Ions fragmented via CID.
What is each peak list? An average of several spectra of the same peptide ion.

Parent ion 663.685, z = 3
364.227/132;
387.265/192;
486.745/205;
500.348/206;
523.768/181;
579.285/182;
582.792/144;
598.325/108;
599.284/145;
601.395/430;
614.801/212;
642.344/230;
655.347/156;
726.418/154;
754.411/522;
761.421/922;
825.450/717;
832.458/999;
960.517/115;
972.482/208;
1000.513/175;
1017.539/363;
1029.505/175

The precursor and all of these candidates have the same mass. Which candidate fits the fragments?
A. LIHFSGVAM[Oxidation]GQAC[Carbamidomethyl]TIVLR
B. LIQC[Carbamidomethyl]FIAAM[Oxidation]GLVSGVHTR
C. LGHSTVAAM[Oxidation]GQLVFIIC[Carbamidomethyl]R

The answer is A. Matches among the b and y ions: 18 for A, 0 for B and 0 for C.

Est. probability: 99%
Explained peaks: 832.458 y7 | 761.421 y6 | 825.450 b8 | 754.411 b7 | 601.395 y5 | 1017.539 y9 | 642.344 prec-CH4SO+++ | 614.801 b12++ | 972.482 b9 | 500.348 y4 | 486.745 b9++ | 387.265 y3 | 579.285 b11++ | 1000.513 y9-NH3 | 1029.505 b10 | 655.347 b6 | 726.418 a7 | 582.792 y10++ | 364.227 b3 | 960.517 y8 | 598.325 b5